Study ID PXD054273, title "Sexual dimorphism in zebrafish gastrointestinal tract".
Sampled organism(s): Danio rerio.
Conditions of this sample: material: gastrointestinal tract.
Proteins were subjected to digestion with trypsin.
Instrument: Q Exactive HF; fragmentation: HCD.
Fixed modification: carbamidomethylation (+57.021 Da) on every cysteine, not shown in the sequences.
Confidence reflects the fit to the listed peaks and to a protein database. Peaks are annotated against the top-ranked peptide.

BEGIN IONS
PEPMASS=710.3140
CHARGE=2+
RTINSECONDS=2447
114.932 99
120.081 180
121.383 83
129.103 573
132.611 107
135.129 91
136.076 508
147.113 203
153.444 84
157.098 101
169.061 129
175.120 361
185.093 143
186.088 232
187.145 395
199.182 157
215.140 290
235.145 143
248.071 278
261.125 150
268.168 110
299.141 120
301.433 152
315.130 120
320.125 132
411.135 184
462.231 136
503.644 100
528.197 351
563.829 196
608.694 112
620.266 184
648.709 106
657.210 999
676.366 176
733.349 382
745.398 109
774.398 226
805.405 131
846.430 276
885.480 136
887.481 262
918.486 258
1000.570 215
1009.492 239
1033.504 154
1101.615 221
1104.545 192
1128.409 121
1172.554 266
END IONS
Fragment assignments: [(136.076, "imm. Y"), (175.120, "y1"), (248.071, "b2"), (411.135, "b3"), (620.266, "y5"), (733.349, "y6"), (846.430, "y7"), (1009.492, "y8"), (1172.554, "y9")]
Proposed peptide: SCYYILSNDER (confident, 99%)
Mods: only the fixed ones
Formula: C60H90N16O22S
Explained intensity: 25%
Organism: Danio rerio
Observed mass: 1418.613 Da
Specificity: one end was not made by the enzyme
Residues whose order the peaks leave open: S1-C2, S7-E10